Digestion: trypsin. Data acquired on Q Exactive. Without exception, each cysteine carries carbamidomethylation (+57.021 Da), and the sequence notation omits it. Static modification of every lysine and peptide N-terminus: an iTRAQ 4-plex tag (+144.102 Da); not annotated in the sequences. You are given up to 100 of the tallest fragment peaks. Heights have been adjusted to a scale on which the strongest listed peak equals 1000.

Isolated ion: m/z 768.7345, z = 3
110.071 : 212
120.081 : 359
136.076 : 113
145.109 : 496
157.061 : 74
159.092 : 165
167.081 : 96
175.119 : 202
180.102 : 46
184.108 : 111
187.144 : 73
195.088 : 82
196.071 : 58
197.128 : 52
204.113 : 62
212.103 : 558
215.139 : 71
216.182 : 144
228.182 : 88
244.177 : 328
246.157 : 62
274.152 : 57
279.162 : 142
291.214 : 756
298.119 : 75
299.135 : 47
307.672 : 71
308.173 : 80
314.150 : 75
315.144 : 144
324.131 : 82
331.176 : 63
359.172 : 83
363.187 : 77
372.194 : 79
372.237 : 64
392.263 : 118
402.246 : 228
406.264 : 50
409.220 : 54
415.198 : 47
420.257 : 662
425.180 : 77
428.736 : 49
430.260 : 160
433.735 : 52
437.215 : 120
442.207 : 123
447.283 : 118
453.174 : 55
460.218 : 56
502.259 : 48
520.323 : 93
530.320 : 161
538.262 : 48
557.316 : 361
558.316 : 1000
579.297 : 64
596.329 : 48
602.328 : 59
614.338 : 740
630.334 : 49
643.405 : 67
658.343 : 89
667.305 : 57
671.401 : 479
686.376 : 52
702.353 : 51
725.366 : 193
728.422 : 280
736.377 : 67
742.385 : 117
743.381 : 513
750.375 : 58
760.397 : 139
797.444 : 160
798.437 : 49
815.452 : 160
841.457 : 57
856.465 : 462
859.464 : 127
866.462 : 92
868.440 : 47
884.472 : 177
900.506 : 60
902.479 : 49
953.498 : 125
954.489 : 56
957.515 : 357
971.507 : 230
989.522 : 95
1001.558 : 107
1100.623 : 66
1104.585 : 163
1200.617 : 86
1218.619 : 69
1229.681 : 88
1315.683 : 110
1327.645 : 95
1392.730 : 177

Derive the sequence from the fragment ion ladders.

Precursor m/z = 768.7345, charge = 3+, neutral mass = 2303.182 Da.

The y series is read from the C-terminus and starts from water plus a proton (19.018):
y1 291.214: +272.196 = K(+144.10)
y2 420.257: +129.043 = E
y3 557.316: +137.059 = H
y4 614.338: +57.022 = G
y5 743.381: +129.043 = E
y6 856.465: +113.084 = L/I
y7 957.515: +101.050 = T
y8 1104.585: +147.070 = F
y9 1218.619: +114.034 = N
y10 1315.683: +97.064 = P
Going from the last y ion to the whole peptide (MH+): 988.51 = residues left unassigned

b fragments, read from the N-terminus, starting with one proton (1.007):
b1 244.177: +243.170 = V with the terminal +144.10
b2 430.260: +186.083 = W
b3 558.316: +128.056 = Q
b4 671.401: +113.085 = L/I
b5 728.422: +57.021 = G
b6 815.452: +87.030 = S
b7 902.479: +87.027 = S
b8 989.522: +87.043 = S
b10 1200.617: +211.095 = possibly N + P

For the matched peptide, VWQLGSSSPNFTLEGHEK, the calculated mass is 2303.179 Da. Caveat: nothing in these steps tells L from I.

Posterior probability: 99%
Annotation: 291.214 [y_1] | 420.257 [y_2] | 557.316 [y_3] | 279.162 [y_3++] | 614.338 [y_4] | 307.672 [y_4++] | 743.381 [y_5] | 372.194 [y_5++] | 856.465 [y_6] | 428.736 [y_6++] | 957.515 [y_7] | 1104.585 [y_8] | 1218.619 [y_9] | 1315.683 [y_10] | 658.343 [y_10++] | 244.177 [b_1] | 430.260 [b_2] | 558.316 [b_3] | 671.401 [b_4] | 728.422 [b_5] | 815.452 [b_6] | 902.479 [b_7] | 989.522 [b_8] | 1200.617 [b_10] | 402.246 [y_2-H2O] | 596.329 [y_4-H2O] | 725.366 [y_5-H2O] | 363.187 [y_5-H2O++] | 736.377 [y_12-H2O++] | 797.444 [b_6-H2O] | 798.437 [b_6-NH3] | 884.472 [b_7-H2O] | 971.507 [b_8-H2O] | 216.182 [a_1] | 530.320 [a_3] | 643.405 [a_4] | 184.108 [int(PN-CO)] | 187.144 [int(TL-CO)] | 195.088 [int(GH)] | 197.128 [int(TL-H2O)] | 212.103 [int(PN)] | 215.139 [int(TL)] | 299.135 [int(SPN)] | 315.144 [int(WQ)] | 324.131 [int(EGH)] | 359.172 [int(PNF)] | 437.215 [int(LEGH)] | 453.174 [int(EGHE)] | 460.218 [int(PNFT)] | 110.071 [imm(H)] | 120.081 [imm(F)] | 159.092 [imm(W)] | 145.109 [tag ion]